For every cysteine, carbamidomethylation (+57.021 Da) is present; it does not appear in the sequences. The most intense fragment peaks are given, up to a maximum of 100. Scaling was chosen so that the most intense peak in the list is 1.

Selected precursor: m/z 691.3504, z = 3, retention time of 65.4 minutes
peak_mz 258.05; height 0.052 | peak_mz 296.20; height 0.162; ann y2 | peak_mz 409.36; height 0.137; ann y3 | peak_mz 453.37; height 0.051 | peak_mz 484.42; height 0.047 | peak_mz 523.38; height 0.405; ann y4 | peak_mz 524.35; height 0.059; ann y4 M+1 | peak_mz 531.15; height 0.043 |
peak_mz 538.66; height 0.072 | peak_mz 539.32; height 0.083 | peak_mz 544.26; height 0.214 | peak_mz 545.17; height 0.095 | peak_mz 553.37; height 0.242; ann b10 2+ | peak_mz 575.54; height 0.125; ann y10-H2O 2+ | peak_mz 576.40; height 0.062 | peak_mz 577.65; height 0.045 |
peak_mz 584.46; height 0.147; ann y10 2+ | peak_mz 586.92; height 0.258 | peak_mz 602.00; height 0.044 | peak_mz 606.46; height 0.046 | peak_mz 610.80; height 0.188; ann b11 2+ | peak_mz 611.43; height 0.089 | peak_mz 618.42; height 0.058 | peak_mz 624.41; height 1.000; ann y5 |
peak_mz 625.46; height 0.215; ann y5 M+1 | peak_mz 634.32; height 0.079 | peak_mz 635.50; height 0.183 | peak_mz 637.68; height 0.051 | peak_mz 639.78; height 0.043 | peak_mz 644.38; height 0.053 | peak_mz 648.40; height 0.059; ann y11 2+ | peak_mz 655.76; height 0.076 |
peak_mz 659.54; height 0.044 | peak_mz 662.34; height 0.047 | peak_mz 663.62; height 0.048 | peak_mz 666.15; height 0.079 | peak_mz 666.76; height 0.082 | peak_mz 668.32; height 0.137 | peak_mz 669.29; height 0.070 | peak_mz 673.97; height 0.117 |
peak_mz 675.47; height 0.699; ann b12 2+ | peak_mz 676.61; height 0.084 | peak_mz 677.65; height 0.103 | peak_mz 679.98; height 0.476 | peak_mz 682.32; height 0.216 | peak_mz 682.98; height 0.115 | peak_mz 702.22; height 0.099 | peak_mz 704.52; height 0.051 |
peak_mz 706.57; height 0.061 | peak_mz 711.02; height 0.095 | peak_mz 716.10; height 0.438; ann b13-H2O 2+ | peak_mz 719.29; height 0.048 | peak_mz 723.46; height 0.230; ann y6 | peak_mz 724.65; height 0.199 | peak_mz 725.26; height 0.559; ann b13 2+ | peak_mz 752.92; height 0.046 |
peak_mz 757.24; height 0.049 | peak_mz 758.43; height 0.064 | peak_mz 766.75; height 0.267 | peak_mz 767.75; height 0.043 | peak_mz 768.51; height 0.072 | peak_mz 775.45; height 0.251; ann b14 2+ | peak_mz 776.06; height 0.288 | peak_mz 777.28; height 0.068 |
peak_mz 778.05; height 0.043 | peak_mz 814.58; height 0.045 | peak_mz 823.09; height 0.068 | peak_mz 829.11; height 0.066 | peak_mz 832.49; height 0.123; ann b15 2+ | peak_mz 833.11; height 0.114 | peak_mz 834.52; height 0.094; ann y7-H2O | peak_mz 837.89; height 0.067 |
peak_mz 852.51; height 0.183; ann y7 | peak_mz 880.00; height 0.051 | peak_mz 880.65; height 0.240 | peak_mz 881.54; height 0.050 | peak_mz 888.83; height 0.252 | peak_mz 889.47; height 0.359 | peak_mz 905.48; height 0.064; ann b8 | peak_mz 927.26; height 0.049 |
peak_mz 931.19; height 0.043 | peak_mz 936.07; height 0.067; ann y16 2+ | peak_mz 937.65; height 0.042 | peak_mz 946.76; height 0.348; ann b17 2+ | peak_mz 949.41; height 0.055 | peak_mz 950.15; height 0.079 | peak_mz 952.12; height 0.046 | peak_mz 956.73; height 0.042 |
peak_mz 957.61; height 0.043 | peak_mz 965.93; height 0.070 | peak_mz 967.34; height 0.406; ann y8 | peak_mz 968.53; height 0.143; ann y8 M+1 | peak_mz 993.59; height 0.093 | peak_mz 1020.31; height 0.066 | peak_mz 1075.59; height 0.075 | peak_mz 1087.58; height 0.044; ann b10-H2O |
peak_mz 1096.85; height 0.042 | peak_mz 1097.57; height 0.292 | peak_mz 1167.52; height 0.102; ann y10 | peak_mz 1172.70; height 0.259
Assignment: SNPVHEIQSLDEVTNLDR(+6) (prob. 99%)
PTMs: a heavy SILAC label on R18
Molecular formula: C80[13C]6H140N26O33
Calculated monoisotopic mass: 2071.0277 Da
Share of listed intensity explained: 47%
Cleavages seen: 11 of 17
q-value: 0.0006
Taxon: Mus musculus
Order not fixed by the main ion series: S1-N2, P3-I7, S9-L10

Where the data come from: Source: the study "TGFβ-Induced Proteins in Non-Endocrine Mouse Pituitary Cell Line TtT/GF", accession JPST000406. Sample origin: Mus musculus. The sample: strain: TtT/GF; material: cultured cells; silac mix: vehicle (light) and SB431542 TGFβ receptor I inhibitor (heavy); fraction: fraction 3. The proteins were cleaved with trypsin. Which instrument? LTQ Orbitrap. MS2 resolution: low (0.5 m/z tolerance).